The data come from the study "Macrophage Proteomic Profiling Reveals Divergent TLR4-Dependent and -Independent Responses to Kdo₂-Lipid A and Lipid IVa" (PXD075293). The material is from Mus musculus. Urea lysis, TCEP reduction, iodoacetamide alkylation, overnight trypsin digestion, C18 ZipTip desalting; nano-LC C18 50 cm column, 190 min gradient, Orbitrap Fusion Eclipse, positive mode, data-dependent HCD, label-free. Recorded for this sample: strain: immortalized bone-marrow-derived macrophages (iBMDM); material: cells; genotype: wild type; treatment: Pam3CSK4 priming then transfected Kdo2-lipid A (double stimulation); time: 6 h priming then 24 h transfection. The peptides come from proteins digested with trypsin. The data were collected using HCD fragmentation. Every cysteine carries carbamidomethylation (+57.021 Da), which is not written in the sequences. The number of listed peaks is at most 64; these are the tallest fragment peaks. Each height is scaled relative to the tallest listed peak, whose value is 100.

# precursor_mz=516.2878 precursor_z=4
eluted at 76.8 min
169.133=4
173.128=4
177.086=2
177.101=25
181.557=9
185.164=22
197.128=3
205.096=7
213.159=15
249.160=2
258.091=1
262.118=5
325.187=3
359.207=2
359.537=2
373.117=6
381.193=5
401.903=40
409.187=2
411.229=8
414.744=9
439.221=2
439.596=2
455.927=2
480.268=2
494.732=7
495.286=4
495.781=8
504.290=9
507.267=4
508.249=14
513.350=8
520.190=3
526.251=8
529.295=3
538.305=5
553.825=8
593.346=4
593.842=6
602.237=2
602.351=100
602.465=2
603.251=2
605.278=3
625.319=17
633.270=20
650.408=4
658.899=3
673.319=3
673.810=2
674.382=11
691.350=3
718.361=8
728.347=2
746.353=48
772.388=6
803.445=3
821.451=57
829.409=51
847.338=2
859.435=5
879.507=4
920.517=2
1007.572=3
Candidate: IPCDFLIPVQTQHPIRK (0.99)
Error: +1.3 ppm; Explained intensity: 48%; Cleavages seen: 8 of 16; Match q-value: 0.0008; Specificity: one end was not made by the enzyme
Explained peaks:
169.133=4 internal-PV-CO
173.128=4 unknown
177.086=2 unknown
177.101=25 unknown
181.557=9 unknown
185.164=22 unknown
197.128=3 internal-PV
205.096=7 unknown
213.159=15 unknown
249.160=2 unknown
258.091=1 internal-PC
262.118=5 unknown
325.187=3 internal-PVQ
359.207=2 unknown
359.537=2 unknown
373.117=6 internal-PCD
381.193=5 unknown
401.903=40 y(10)^3
409.187=2 unknown
411.229=8 unknown
414.744=9 unknown
439.221=2 unknown
439.596=2 y(11)^3
455.927=2 unknown
480.268=2 unknown
494.732=7 unknown
495.286=4 y(8)-H2O^2
495.781=8 y(8)-NH3^2
504.290=9 y(8)^2
507.267=4 unknown
508.249=14 unknown
513.350=8 y(4)
520.190=3 unknown
526.251=8 unknown
529.295=3 unknown
538.305=5 unknown
553.825=8 y(9)^2
593.346=4 y(10)-H2O^2
593.842=6 y(10)-NH3^2
602.237=2 unknown
602.351=100 y(10)^2
602.465=2 unknown
603.251=2 unknown
605.278=3 a(5)
625.319=17 unknown
633.270=20 b(5)
650.408=4 y(5)
658.899=3 y(11)^2
673.319=3 unknown
673.810=2 unknown
674.382=11 unknown
691.350=3 internal-PVQTQH
718.361=8 a(6)
728.347=2 b(6)-H2O
746.353=48 b(6)
772.388=6 unknown
803.445=3 unknown
821.451=57 unknown
829.409=51 unknown
847.338=2 unknown
859.435=5 b(7)
879.507=4 y(7)
920.517=2 unknown
1007.572=3 y(8)